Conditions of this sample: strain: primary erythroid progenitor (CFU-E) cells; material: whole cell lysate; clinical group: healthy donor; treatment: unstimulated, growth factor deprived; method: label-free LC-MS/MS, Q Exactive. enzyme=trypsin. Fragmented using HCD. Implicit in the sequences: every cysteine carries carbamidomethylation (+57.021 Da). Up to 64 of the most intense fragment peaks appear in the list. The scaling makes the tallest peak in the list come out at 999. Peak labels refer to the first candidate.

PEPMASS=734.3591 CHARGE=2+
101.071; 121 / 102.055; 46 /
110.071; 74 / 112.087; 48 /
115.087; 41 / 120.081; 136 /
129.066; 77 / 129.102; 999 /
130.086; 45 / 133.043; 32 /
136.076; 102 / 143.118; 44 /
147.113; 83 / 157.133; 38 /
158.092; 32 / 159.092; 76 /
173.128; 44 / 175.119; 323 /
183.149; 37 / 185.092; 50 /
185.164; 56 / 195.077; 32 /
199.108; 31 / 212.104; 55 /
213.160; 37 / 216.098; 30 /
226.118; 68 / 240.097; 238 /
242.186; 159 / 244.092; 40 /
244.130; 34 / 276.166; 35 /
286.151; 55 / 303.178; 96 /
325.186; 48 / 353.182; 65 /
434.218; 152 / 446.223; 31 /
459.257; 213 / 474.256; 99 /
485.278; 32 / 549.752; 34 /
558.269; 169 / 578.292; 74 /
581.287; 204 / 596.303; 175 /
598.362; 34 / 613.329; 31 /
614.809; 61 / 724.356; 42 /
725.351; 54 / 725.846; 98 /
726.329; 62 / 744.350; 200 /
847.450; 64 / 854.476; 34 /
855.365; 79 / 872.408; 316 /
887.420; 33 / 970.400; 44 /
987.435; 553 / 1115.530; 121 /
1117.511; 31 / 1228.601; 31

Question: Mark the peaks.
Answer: {"175.119": "y1 +R", "303.178": "y2 +Q", "434.218": "y3 +M", "581.287": "y4 +F", "744.350": "y5 +Y", "872.408": "y6 +Q", "987.435": "y7 +D", "1115.530": "y8 +K", "558.269": "y8²⁺", "614.809": "y9²⁺ +L", "240.097": "b2 +(pyro)-QQ", "353.182": "b3 +L", "596.303": "b5 +KD", "724.356": "b6 +Q", "887.420": "b7 +Y", "158.092": "y1-NH3", "286.151": "y2-NH3", "970.400": "y7-NH3", "549.752": "y8-NH3²⁺", "578.292": "b5-H2O", "212.104": "a2", "325.186": "a3", "725.351": "prec-H2O²⁺", "725.846": "prec-NH3²⁺", "216.098": "int. DQ-CO", "242.186": "int. LK", "244.092": "int. DQ", "244.130": "int. KD", "101.071": "immonium Q", "112.087": "immonium R-NH3", "120.081": "immonium F", "136.076": "immonium Y"}

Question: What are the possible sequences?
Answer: (pyro)-QQLKDQYFMQR
Assignment confidence: high

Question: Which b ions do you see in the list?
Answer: b2, b3, b5, b6 and b7.